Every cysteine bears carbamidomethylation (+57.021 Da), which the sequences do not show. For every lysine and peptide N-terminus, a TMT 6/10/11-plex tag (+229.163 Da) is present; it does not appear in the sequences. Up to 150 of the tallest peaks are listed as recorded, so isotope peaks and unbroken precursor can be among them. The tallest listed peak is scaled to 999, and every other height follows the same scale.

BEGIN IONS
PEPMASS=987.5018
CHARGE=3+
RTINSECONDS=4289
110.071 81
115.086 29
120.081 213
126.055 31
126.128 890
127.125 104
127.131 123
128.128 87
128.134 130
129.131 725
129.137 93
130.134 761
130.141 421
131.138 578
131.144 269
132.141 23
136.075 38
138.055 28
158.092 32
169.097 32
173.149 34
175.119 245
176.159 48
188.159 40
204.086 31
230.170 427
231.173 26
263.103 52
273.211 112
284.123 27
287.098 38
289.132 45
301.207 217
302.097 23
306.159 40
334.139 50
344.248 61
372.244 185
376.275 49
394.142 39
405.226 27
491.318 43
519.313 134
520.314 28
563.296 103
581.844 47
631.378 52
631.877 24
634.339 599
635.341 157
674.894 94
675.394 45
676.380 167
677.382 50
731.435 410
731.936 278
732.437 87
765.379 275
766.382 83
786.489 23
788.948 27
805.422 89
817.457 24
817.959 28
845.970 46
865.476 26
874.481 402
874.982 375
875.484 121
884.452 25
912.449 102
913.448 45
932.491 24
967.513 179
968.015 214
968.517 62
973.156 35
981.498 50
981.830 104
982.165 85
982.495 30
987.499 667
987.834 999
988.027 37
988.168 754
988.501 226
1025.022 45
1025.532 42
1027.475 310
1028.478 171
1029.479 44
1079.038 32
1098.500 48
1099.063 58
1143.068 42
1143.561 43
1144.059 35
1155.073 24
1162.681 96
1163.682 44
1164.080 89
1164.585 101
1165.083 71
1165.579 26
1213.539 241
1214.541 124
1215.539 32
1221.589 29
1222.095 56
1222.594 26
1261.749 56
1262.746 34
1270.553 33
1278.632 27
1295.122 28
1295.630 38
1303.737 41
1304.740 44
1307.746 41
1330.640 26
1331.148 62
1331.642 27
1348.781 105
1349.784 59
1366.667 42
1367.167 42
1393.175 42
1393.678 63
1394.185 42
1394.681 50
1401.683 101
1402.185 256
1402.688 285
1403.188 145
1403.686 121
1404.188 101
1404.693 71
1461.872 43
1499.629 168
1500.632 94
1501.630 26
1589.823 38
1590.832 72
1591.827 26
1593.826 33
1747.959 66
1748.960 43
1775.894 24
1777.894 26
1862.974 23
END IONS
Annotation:
y1 +R	175.119
y2 +M	306.159
y3 +V	405.226
y5 +GT	563.296
y6 +L	676.380
y7 +E	805.422
y8 +K	1162.681
y8 2+	581.844
y9 +V	1261.749
y9 2+	631.378
y10 +S	1348.781
y10 2+	674.894
y11 +I	1461.872
y11 2+	731.435
y12 2+ +D	788.948
y13 2+ +G	817.457
y14 2+ +G	845.970
y15 +G	1747.959
y15 2+	874.481
y16 +D	1862.974
y17 2+ +A	967.513
y18 2+ +D	1025.022
y20 2+ +MF	1164.080
y21 2+ +D	1221.589
y22 2+ +F	1295.122
y23 2+ +A	1330.640
b1 +A	301.207
b2 +A	372.244
b3 +F	519.313
b4 +D	634.339
b5 +M	765.379
b6 +F	912.449
b7 +D	1027.475
b9 +AD	1213.539
b10 +G	1270.553
b13 +GGD	1499.629
b18 2+	1143.068
b21 2+ +LGT	1278.632
y1-NH3	158.092
y2-NH3	289.132
y15-H2O 2+	865.476
y20-H2O 2+	1155.073
a1	273.211
a2	344.248
a3	491.318
a6	884.452
precursor-H2O 3+	981.498
precursor-NH3 3+	981.830
precursor 3+	987.499
internal FD	263.103
internal DGGG	287.098
internal DAD	302.097
internal AFD	334.139
internal FDM	394.142
imm F	120.081
tag ion	230.170
tag reporter	126.128
tag reporter	127.125
tag reporter	127.131
tag reporter	128.128
tag reporter	128.134
tag reporter	129.131
tag reporter	129.137
tag reporter	130.134
tag reporter	130.141
tag reporter	131.138
tag reporter	131.144
tag reporter 13C	132.141
tag ion 13C	231.173
b3 13C	520.314
y9 2+ 13C	631.877
b4 13C	635.341
y10 2+ 13C	675.394
y6 13C	677.382
y11 2+ 13C	731.936
y11 2+ 13C2	732.437
b5 13C	766.382
y13 2+ 13C	817.959
y15 2+ 13C	874.982
y15 2+ 13C2	875.484
b6 13C	913.448
y17 2+ 13C	968.015
y17 2+ 13C2	968.517
precursor-NH3 3+ 13C	982.165
precursor-NH3 3+ 13C2	982.495
precursor 3+ 13C	987.834
precursor 3+ 13C2	988.168
precursor 3+ 13C3	988.501
y18 2+ 13C	1025.532
b7 13C	1028.478
b7 13C2	1029.479
b18 2+ 13C	1143.561
b18 2+ 13C2	1144.059
y8 13C	1163.682
y20 2+ 13C	1164.585
y20 2+ 13C2	1165.083
y20 2+ 13C3	1165.579
b9 13C	1214.541
b9 13C2	1215.539
y21 2+ 13C	1222.095
y21 2+ 13C2	1222.594
y9 13C	1262.746
y22 2+ 13C	1295.630
y23 2+ 13C	1331.148
y23 2+ 13C2	1331.642
y10 13C	1349.784
b13 13C	1500.632
b13 13C2	1501.630
y15 13C	1748.960
Candidate sequences:
1. AAFDMFDADGGGDISVKELGTVMR, 99%
Modifications: only the fixed ones
Formula: C123[13C]8H208N30[15N]2O41S2
Theoretical neutral mass: 2959.4825 Da
Precursor mass error: +0.4 ppm
Bonds covered: 22 of 23
Protein match: Troponin C, skeletal muscle (Tnnc2, P20801)
Precursor neutral mass: 2959.484 Da

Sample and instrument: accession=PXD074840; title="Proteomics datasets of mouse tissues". organism=Mus musculus. Sample conditions: strain: C57BL/6N; sex: male and female mixed in TMT set. Peptides were produced with trypsin as the protease. Instrument: Orbitrap Exploris 240; fragmentation: HCD.